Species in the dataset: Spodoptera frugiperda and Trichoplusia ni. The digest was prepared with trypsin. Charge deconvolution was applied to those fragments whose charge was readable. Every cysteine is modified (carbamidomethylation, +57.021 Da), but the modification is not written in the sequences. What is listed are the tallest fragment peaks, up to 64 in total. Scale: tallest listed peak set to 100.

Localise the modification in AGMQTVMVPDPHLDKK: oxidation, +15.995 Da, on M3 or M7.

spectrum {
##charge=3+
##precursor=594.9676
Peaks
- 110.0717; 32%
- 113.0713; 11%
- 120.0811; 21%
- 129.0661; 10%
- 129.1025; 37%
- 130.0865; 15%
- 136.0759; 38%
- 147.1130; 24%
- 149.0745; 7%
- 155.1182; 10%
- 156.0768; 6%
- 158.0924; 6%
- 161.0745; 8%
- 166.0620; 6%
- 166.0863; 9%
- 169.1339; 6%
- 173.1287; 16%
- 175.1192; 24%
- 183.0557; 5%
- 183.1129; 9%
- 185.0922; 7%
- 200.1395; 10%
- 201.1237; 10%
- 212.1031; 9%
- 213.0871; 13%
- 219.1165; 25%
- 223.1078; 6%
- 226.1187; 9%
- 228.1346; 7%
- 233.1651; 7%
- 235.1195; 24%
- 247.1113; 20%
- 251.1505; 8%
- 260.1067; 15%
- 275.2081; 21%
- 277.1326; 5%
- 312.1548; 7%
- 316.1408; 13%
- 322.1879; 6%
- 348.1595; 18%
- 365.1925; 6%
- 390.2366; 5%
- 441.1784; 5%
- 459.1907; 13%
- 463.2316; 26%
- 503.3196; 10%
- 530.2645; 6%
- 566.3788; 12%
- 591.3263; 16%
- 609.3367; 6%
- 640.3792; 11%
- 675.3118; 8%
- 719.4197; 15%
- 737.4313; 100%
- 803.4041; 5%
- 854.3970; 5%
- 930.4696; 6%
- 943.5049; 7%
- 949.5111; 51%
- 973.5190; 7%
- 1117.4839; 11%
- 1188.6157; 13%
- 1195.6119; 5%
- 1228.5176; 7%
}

M7, not M3, is consistent with b3 at 260.1067 and y10 at 1195.6119. Localized to M7: AGMQTVM(ox)VPDPHLDKK.

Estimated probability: 99%
Interpreted peaks: y1 +K 147.1130, y2 +K 275.2081, y3 +D 390.2366, y4 +L 503.3196, y5 +H 640.3792, y6 +P 737.4313, y8 +PD 949.5111, y10 +M(ox)V 1195.6119, b2 +AG 129.0661, b3 +M 260.1067, y1-H2O 129.1025, y1-NH3 130.0865, y6-H2O 719.4197, VPD internal 312.1548, TVM(ox) internal 348.1595, M(ox)VPD internal 459.1907, DPHL internal 463.2316, PHLDK internal 591.3263, PDPHLD internal 675.3118, imm. H 110.0717